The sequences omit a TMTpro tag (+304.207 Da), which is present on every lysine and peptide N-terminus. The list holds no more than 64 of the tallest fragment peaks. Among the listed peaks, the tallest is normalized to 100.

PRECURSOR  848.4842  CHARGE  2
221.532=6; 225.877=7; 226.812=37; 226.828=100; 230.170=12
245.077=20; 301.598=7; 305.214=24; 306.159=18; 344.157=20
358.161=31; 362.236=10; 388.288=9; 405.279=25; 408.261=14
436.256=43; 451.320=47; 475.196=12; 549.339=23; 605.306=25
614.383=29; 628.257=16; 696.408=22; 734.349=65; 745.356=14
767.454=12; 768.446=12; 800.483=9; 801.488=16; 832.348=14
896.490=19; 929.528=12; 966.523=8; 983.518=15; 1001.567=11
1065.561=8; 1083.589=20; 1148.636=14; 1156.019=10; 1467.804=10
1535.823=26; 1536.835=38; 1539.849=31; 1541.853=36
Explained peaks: intact tag = 305.214, a1+ = 408.261, b1+ = 436.256, y1+ = 451.320, b2+ = 549.339, y2+ = 614.383, b3+ = 696.408, y4+ = 800.483, b5+ = 896.490, y5+ = 929.528, b6+ = 983.518
ID: MLFAESVYK (near certain)
Modified residues: only the fixed ones
Formula: C67[13C]14H128N12[15N]4O20S
Mass error: -1.4 ppm
Intensity explained: 27%
Backbone bonds with an ion: 8 of 8
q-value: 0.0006
Organism: Bdellovibrio bacteriovorus
Measured neutral mass: 1694.954 Da
Residues whose order the peaks leave open: none

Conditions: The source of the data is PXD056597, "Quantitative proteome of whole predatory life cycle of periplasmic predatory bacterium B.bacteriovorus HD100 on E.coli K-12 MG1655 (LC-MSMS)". Biological source: Bdellovibrio bacteriovorus HD100. Proteins were subjected to digestion with trypsin. Instrument for these spectra: Orbitrap Fusion Lumos.